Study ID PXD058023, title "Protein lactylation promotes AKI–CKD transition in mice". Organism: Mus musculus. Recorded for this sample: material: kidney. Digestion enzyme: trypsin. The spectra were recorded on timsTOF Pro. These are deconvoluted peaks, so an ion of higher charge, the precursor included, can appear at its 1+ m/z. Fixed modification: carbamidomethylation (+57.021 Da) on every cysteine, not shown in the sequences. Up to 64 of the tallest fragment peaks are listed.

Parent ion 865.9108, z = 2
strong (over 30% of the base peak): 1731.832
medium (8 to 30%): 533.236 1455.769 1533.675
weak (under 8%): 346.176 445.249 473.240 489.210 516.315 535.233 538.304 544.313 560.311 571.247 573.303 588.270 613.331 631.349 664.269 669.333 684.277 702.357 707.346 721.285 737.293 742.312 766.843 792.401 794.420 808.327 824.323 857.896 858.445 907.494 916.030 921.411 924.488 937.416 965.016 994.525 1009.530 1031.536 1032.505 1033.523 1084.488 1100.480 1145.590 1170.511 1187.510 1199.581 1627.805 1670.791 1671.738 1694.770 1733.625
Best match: VVMK[hydroxyisobutyryl]SYLSGM[Oxidation]PECK
Estimated confidence: highly likely, 85%
Modified residues: hydroxyisobutyrylation on K4 and oxidation on M10 | Elemental formula: C74H123N17O24S3 | Calculated monoisotopic mass: 1729.8089 Da | Error: -1.1 ppm | Source protein: AP-2 complex subunit mu (Ap2m1, P84091) | Residues: 200-213 | Observed mass: 1729.807 Da | Order not fixed by the main ion series: M3-K4, G9-M10, P11-K14
Annotation:
  533.236 y4
  737.293 y6
  824.323 y7
  937.416 y8
  1100.480 y9
  1187.510 y10
  766.843 y12²⁺
  544.313 b4
  631.349 b5
  794.420 b6
  907.494 b7
  994.525 b8
  613.331 b5-H2O
  445.249 b7-H2O²⁺
  1033.523 b9-H2O